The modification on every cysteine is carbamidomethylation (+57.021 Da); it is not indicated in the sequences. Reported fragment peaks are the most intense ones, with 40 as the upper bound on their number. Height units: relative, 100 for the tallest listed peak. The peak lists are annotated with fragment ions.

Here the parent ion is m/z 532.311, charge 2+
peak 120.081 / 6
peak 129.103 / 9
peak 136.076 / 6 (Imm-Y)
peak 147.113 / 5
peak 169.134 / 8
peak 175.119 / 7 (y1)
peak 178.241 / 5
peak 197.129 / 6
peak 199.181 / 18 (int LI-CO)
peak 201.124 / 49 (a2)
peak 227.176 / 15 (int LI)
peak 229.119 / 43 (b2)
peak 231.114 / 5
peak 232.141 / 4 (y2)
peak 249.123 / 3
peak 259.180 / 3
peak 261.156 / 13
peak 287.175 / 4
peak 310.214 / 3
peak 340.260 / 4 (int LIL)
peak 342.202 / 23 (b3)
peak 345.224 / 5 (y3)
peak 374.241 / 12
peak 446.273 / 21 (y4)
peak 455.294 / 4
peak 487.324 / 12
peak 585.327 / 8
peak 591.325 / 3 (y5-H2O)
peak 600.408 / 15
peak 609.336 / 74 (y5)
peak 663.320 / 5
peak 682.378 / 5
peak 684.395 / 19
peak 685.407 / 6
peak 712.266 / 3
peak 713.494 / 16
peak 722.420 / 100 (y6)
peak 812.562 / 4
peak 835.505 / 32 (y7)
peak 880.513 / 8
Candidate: DLILYTIGR 0.99
Intensity explained: 68%; Cleavages seen: 7 of 8; Neutral mass: 1062.607 Da
Probable second peptide in the scan: LKEVDVPVILILNK, charge 3, m/z 531.67; its peaks: y1 147.113, y2 261.156, y3 374.241, y4 487.324, b5 585.327, y5 600.408, b6 684.395, y6 713.494, y7 812.562, b8 880.513

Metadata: The sample was taken from Moorella thermoacetica ATCC 39073. Sample conditions: strain: ATCC 39073. The protease here was trypsin. Instrument used: Orbitrap Fusion Lumos. Fragmentation used: HCD.